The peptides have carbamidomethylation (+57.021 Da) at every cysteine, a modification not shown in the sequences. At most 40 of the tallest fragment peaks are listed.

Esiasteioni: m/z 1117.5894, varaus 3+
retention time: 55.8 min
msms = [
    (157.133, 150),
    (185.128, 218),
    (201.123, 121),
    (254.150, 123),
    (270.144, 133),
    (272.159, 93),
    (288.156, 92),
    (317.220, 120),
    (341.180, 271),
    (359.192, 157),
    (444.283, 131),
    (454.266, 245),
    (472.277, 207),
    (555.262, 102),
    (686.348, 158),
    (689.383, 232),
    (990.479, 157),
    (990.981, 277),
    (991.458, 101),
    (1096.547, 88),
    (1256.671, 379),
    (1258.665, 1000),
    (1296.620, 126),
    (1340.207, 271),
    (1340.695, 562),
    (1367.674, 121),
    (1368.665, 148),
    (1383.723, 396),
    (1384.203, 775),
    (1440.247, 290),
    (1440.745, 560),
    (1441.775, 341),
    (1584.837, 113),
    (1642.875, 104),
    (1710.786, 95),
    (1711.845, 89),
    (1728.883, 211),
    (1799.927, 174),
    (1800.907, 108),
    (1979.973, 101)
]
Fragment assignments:
mz,ion
1258.67,y24 2+
1440.75,y27 2+ M+1
1383.72,y26 2+
1256.67,y12
1441.78,y14
1440.25,y27 2+
1340.21,y25 2+
341.18,b4-H2O
454.27,b5-H2O
689.38,y7
185.13,b2
1728.88,y17
472.28,b5
1799.93,y18
359.19,b4
157.13,a2
270.14,int(LSS-H2O)
444.28,a5
254.15,b3-H2O
201.12,y2-NH3
317.22,y3
272.16,b3
288.16,int(LSS)
1711.85,y17-NH3
Top candidate: ALSSLLSYPLYETLASAEGKPILEDGVSEVAK 90%
Mods: none; Precursor error: -2.4 ppm; Backbone bonds with an ion: 13 of 31; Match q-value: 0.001; Measured neutral mass: 3349.746 Da; Stretches of unproven order: A1-L2, P9-L14, S16-E18, G19-K20, P21-D25, G26-E29, V30-K32

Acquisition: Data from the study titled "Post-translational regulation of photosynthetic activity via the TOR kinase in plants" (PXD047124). The sample comes from Nicotiana benthamiana. The sample: material: leaf; treatment: biotin labelling; time: 30 min; extract: streptavidin enrichment of biotinylated proteins. Proteins were proteolysed with trypsin. Instrument: Q Exactive; fragmentation: HCD.